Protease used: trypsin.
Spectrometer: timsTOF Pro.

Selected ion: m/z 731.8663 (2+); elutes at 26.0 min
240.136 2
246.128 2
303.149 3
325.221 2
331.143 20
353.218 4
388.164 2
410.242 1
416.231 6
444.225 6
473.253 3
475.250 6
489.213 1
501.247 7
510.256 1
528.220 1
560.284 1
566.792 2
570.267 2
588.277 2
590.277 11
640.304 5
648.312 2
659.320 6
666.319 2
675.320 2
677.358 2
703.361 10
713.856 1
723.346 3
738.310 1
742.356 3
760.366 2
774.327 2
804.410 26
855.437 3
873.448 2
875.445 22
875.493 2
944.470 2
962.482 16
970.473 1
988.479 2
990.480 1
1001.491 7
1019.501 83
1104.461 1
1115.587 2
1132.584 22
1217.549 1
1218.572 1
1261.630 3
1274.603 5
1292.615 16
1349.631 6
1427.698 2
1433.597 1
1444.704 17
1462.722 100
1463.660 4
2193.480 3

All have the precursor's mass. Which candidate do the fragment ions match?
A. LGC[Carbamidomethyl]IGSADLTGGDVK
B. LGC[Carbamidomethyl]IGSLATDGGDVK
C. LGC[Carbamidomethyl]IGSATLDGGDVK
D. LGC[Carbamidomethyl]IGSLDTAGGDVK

It's C: LGC[Carbamidomethyl]IGSATLDGGDVK. In terms of matched b and y ions, the counts are 18 for A, 18 for B, 22 for C and 16 for D.

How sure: very strong
Ion assignments: {"475.250": "y5+", "590.277": "y6+", "703.361": "y7+", "804.410": "y8+", "875.445": "y9+", "962.482": "y10+", "1019.501": "y11+", "510.256": "y11++", "1132.584": "y12+", "566.792": "y12++", "1292.615": "y13+", "1349.631": "y14+", "675.320": "y14++", "331.143": "b3+", "444.225": "b4+", "501.247": "b5+", "588.277": "b6+", "659.320": "b7+", "760.366": "b8+", "873.448": "b9+", "988.479": "b10+", "1217.549": "b13+", "944.470": "y10-H2O+", "1001.491": "y11-H2O+", "1274.603": "y13-H2O+", "666.319": "y14-H2O++", "570.267": "b6-H2O+", "742.356": "b8-H2O+", "855.437": "b9-H2O+", "970.473": "b10-H2O+", "303.149": "a3+", "416.231": "a4+", "473.253": "a5+", "560.284": "a6+", "723.346": "precursor-NH3++", "1462.722": "precursor+", "388.164": "int GC[Carbamidomethyl]IG"}